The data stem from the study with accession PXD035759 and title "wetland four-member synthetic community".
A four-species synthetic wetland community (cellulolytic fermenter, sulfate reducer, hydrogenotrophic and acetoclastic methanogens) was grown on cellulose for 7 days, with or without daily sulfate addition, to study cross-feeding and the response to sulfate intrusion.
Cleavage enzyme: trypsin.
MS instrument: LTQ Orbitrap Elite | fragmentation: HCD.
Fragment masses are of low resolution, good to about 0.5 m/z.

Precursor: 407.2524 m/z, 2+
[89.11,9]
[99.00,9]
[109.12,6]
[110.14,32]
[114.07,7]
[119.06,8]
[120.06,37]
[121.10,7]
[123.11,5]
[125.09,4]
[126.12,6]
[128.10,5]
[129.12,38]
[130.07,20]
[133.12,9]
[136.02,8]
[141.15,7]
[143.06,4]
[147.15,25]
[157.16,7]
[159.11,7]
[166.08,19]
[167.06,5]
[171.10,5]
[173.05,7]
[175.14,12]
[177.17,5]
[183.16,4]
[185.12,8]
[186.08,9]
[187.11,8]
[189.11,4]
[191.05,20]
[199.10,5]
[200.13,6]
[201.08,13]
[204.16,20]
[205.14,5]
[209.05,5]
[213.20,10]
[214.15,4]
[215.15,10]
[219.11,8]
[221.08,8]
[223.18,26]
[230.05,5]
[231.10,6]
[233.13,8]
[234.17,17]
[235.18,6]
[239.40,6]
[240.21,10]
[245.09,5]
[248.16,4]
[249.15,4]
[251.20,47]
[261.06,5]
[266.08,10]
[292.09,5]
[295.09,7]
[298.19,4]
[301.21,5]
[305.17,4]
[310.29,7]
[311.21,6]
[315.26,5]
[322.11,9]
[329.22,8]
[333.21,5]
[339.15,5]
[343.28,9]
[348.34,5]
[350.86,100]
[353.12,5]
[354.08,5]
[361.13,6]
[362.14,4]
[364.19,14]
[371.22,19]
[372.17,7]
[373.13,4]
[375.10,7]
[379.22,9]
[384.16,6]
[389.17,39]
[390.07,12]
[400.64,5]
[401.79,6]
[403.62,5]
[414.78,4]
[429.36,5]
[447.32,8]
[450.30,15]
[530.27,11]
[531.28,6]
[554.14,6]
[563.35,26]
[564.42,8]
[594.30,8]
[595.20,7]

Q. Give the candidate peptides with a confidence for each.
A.
1. LHLVFGK | 99%

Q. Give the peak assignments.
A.
y6++: 350.86
b2: 251.20
y1-H2O: 129.12
immonium F: 120.06
immonium H: 110.14
y5: 563.35
a2: 223.18
y1: 147.15
y2: 204.16
y4: 450.30
b3: 364.19
y5 13C: 564.42
b2-H2O: 233.13
y3-H2O: 333.21

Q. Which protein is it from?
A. ABC transporter related (Ccel_2909, B8I8A3, Ruminiclostridium cellulolyticum), residues 254 to 260.

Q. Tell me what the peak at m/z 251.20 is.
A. What appears at m/z 251.20 is b2, namely the first 2 residues (LH), charge 1+.